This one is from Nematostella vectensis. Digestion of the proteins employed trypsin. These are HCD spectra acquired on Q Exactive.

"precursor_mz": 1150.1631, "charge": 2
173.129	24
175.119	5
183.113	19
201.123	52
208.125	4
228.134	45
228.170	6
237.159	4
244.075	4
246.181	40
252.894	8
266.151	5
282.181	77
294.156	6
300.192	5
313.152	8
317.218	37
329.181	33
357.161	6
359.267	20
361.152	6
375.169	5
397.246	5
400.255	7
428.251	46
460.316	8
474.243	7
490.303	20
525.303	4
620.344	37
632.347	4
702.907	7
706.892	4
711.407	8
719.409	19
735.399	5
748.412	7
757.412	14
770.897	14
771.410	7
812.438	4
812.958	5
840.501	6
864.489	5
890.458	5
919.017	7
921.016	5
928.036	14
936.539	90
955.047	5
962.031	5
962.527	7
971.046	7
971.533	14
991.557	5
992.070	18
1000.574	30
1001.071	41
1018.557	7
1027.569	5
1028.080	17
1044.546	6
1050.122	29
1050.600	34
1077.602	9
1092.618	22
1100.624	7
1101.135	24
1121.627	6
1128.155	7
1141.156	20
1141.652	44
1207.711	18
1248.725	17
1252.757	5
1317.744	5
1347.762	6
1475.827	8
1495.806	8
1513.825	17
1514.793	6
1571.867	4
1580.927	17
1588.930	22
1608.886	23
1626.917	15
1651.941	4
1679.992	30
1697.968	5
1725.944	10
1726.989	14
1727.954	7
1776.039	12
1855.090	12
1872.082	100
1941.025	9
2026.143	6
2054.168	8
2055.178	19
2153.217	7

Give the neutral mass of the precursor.
The neutral mass is 2298.312 Da, from (m/z − 1.00728) × 2.

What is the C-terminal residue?
That is lysine (K).

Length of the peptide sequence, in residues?
Length: 20 residues.

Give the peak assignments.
[(173.129, "a2"), (183.113, "b2-H2O"), (201.123, "b2"), (228.134, "VQ internal"), (228.170, "y2-H2O"), (246.181, "y2"), (282.181, "b3-H2O"), (300.192, "b3"), (313.152, "QPS internal"), (329.181, "TVQ internal"), (357.161, "C(+57.02)TL-H2O internal"), (359.267, "y3"), (361.152, "VC(+57.02)T internal"), (375.169, "C(+57.02)TL internal"), (397.246, "PSVL internal"), (400.255, "a4"), (428.251, "b4"), (460.316, "y4"), (474.243, "IVC(+57.02)T internal"), (525.303, "b5"), (620.344, "y5"), (711.407, "b7"), (719.409, "y6"), (840.501, "b15++"), (928.036, "y16-NH3++"), (936.539, "y16++"), (962.031, "b17-H2O++"), (962.527, "b17-NH3++"), (971.046, "b17++"), (991.557, "y17-H2O++"), (992.070, "y17-NH3++"), (1000.574, "y17++"), (1001.071, "y17++ M+1"), (1018.557, "b18-H2O++"), (1027.569, "b18++"), (1050.122, "y18++"), (1092.618, "y9"), (1100.624, "y19++"), (1141.156, "p-H2O++"), (1141.652, "p-NH3++"), (1207.711, "b11"), (1248.725, "y10"), (1347.762, "y11"), (1475.827, "y12"), (1571.867, "y13-NH3"), (1580.927, "b14"), (1588.930, "y13"), (1679.992, "b15"), (1872.082, "y16"), (2026.143, "a18"), (2054.168, "b18"), (2055.178, "b18 M+1"), (2153.217, "b19")]

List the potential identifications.
VTVQPSVLQVRPYIVC(+57.02)TLVK
Confidence: 0.99
Close rivals: none

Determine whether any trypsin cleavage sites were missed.
Zero.

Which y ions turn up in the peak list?
y2, y3, y4, y5, y6, y9, y10, y11, y12, y13, y16, y17, y18 and y19.